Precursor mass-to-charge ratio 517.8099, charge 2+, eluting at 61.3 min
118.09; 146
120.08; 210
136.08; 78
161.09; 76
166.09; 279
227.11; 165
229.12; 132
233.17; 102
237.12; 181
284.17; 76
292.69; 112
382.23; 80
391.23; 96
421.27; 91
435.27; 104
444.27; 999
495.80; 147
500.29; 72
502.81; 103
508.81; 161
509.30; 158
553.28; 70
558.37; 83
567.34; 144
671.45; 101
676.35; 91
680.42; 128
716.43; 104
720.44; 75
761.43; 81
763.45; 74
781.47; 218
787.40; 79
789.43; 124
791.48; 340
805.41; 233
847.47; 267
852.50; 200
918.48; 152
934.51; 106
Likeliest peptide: SRALRLTAF 99%
PTMs: none | Monoisotopic mass: 1033.6033 Da | Matched intensity: 42% | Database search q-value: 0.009 | Protein: Integrin alpha-L (ITGAL, P20701) | Protein positions: 790-798 | Taxon: Homo sapiens | Measured neutral mass: 1033.605 Da | Order not fixed by the main ion series: S1-R2, L4-R5, L6-T7
Annotation: 166.09 is y1, 237.12 is y2, 720.44 is y6, 791.48 is y7, 292.69 is b5^2, 435.27 is b8^2, 227.11 is b2-NH3, 567.34 is b5-NH3, 284.17 is b5-NH3^2, 680.42 is b6-NH3, 781.47 is b7-NH3, 391.23 is b7-NH3^2, 852.50 is b8-NH3, 508.81 is parent-H2O^2, 509.30 is parent-NH3^2, 120.08 is immonium F

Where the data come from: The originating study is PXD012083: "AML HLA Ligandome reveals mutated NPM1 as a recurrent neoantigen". Sample from Homo sapiens. Sample details: clinical group: acute myeloid leukemia; extract: HLA-bound peptides (immunoprecipitation). The samples were not digested with a protease. Peptide fragmentation: HCD.